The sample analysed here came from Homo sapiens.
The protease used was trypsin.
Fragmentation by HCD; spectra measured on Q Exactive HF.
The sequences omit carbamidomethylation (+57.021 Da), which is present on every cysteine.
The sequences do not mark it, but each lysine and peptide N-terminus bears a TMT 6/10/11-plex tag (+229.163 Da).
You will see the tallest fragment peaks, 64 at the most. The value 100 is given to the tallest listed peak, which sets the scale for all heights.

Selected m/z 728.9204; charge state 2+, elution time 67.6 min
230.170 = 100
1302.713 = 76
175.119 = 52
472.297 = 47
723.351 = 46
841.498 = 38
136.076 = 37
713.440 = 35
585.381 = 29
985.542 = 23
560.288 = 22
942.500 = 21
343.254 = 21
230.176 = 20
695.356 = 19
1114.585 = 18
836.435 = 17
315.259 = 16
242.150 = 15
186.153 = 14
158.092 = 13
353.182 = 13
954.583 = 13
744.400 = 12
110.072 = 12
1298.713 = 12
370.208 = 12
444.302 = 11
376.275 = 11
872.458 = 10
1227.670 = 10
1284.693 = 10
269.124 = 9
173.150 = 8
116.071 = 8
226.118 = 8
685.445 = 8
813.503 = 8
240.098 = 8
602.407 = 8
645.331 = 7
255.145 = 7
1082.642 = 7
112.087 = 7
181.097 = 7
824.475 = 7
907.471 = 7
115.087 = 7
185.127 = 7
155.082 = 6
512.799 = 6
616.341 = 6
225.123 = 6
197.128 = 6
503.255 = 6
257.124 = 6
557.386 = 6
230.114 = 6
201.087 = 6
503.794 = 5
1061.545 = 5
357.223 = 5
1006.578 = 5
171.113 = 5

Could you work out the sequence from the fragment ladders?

For the precursor at m/z 728.9204 in charge state 2+, the neutral mass is 1455.826 Da.

y ladder as read from the C-terminus, with water plus a proton (19.018) as the base:
y1 175.119: +156.101 = R
y 503.255: +328.136 = residues not identified by this step
y 616.341: +113.086 = L/I
y 744.400: +128.059 = Q
y 872.458: +128.058 = Q
y 985.542: +113.084 = L/I
y 1114.585: +129.043 = E
From the last y ion to the intact peptide (MH+): 342.25 = L/I with the terminal +229.16

Reading from the N-terminal end, the b series starts at a proton (1.007):
b1 343.254: +342.247 = L/I with the terminal +229.16
b2 472.297: +129.043 = E
b3 585.381: +113.084 = L/I
b4 713.440: +128.059 = Q
b5 841.498: +128.058 = Q
b6 954.583: +113.085 = L/I
b7 1082.642: +128.059 = Q
Gap between the last b ion and the whole peptide (MH+, less water): 356.18 = residues not identified by this step

b 1082.642 plus y 175.119 differs from the neutral mass plus two protons by 200.08 = a gap consistent with A + E

Partial sequence: LELQQLQ<200.08>R. Leu and Ile weigh the same, so both are written L.

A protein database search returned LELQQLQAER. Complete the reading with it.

AE accounts for the 200.08 gap (calc. 200.080).
The peptide's calculated mass is 1455.825 Da.

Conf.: confident, 99%
Ion assignments: y1 +R = 175.119, y4 +QAE = 503.255, y5 +L = 616.341, y6 +Q = 744.400, y7 +Q = 872.458, y8 +L = 985.542, y9 +E = 1114.585, b1 +L = 343.254, b2 +E = 472.297, b3 +L = 585.381, b4 +Q = 713.440, b5 +Q = 841.498, b6 +L = 954.583, b7 +Q = 1082.642, y1-NH3 = 158.092, b5-NH3 = 824.475, a1 = 315.259, a2 = 444.302, a3 = 557.386, a4 = 685.445, a5 = 813.503, LQQ internal = 370.208, imm. R-NH3 = 112.087, cleaved tag = 230.170